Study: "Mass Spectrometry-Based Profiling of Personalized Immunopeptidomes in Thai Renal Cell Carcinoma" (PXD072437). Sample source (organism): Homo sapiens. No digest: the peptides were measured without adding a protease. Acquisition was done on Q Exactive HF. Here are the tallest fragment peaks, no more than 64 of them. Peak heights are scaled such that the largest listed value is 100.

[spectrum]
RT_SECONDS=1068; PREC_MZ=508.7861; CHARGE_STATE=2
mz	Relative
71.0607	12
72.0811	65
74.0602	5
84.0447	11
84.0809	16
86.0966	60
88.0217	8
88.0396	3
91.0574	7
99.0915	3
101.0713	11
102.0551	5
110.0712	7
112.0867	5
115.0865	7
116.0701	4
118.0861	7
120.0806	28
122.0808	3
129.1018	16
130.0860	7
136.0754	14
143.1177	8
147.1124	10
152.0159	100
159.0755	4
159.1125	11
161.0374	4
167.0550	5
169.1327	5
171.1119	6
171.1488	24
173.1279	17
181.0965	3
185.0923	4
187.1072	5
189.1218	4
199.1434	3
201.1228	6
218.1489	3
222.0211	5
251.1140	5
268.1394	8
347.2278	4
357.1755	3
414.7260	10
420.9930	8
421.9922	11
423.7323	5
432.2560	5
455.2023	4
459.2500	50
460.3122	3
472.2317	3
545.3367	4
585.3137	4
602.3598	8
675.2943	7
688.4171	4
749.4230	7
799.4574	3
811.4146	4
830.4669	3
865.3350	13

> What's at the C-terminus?
Valine, written V.

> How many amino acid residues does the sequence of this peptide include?
Peptide length = 9 residues.

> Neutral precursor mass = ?
Using (m/z − 1.00728) × 2, the mass is 1015.558 Da.

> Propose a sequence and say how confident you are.
(pyro)-QRFGLSRAV (confident, 99%)

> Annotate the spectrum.
* 72.0811 = immonium V
* 84.0447 = a1
* 86.0966 = immonium L/I
* 101.0713 = immonium Q
* 112.0867 = immonium R-NH3
* 118.0861 = y1
* 120.0806 = immonium F
* 171.1119 = y2-H2O
* 189.1218 = y2
* 251.1140 = b2-NH3
* 268.1394 = b2
* 414.7260 = b7++
* 432.2560 = y4
* 455.2023 = b4-NH3
* 472.2317 = b4
* 545.3367 = y5
* 585.3137 = b5
* 602.3598 = y6
* 749.4230 = y7
* 811.4146 = b7-NH3

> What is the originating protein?
Cytoplasmic 60S subunit biogenesis factor ZNF622 (ZNF622, Q969S3), residues 402 to 410.